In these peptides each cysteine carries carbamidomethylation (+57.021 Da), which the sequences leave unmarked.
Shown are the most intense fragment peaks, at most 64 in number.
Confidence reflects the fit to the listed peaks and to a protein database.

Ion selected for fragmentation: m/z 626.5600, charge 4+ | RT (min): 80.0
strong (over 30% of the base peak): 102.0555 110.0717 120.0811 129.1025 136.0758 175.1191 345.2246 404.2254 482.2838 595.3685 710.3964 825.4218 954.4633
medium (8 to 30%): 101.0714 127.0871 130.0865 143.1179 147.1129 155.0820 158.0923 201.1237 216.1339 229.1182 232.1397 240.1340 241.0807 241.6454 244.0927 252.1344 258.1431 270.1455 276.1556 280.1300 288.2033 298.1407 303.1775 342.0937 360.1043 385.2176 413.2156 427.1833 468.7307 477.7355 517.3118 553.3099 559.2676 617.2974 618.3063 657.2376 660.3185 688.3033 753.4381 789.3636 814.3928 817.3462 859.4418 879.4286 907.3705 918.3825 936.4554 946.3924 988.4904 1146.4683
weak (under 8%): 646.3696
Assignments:
mz,ion
147.1129,y1 +K
276.1556,y2 +E
618.3063,y5 +NEV
859.4418,y7 +LQ
988.4904,y8 +E
559.2676,b4
688.3033,b5 +E
817.3462,b6 +E
946.3924,b7 +E
1146.4683,b9 +AE
879.4286,b14++
129.1025,y1-H2O
130.0865,y1-NH3
258.1431,y2-H2O
814.3928,b13-NH3++
101.0714,Q immonium
102.0555,E immonium
Candidates, best first:
1) [Carbamyl]-VREMEEEAEKLKELQNEVEK: 90%
Molecular formula: C104H175N29O40S | Theoretical neutral mass: 2502.2272 Da | Error: -6.5 ppm | Intensity explained: 28% | Bond coverage: 11 of 19 | Taxon: Homo sapiens | Observed mass: 2502.211 Da | Order not shown by the fragments: V1-M4, A8-E9, K10-K12, N16-V18

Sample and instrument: Organism(s): Homo sapiens. Sample conditions: strain: HUVEC (primary human umbilical vein endothelial cells); material: endothelial cells; treatment: interleukin 1-beta; extract: nuclear protein fraction; method: label-free DDA, Q Exactive. The proteins were cleaved with trypsin. Spectra were acquired by HCD fragmentation.